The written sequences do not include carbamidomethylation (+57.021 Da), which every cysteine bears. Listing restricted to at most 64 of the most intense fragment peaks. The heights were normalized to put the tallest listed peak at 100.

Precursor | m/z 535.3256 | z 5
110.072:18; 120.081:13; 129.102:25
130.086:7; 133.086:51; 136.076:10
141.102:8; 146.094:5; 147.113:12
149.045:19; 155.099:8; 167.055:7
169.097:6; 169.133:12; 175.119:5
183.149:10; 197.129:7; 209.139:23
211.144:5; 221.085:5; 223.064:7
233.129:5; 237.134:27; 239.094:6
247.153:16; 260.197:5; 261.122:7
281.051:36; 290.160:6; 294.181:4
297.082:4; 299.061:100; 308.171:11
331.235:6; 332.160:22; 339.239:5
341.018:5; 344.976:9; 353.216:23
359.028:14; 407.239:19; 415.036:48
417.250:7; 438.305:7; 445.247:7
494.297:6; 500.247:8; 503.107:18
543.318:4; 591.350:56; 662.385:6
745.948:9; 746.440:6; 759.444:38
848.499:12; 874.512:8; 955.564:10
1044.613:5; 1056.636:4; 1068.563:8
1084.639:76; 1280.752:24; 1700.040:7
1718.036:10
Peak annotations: 147.113 is y1 +K | 260.197 is y2 +I | 331.235 is y3 +A | 494.297 is y4 +Y | 591.350 is y5 +P | 662.385 is y6 +A | 759.444 is y7 +P | 955.564 is y9 +PV | 237.134 is b2 +HV | 308.171 is b3 +A | 407.239 is b4 +V | 1084.639 is b10 | 1280.752 is b12 +PV | 745.948 is b14 2+ +PI | 1718.036 is b16 +KV | 129.102 is y1-H2O | 130.086 is y1-NH3 | 290.160 is b3-H2O | 1700.040 is b16-H2O | 209.139 is a2 | 1056.636 is a10 | 294.181 is internal-PVP | 332.160 is internal-APY | 339.239 is internal-PIK | 438.305 is internal-VPIK | 445.247 is internal-PYAI | 500.247 is internal-PAPYA | 110.072 is immonium H | 136.076 is immonium Y
ID: HVAVPVERPVPVPIKVPVPAPYAIK
Estimated confidence: 99%
Also possible: nothing close
Mods: none | Share of listed intensity explained: 48% | Bond coverage: 14 of 24 | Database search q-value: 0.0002 | Measured neutral mass: 2671.592 Da | Stretches of unproven order: H1-V2, P5-V10, P11-V12, P13-I14, K15-V16, P17-V18

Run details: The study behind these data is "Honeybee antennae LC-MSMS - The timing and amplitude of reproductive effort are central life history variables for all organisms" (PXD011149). The origin of the sample is Apis mellifera. The digest was prepared with trypsin. The spectra were recorded on Q Exactive.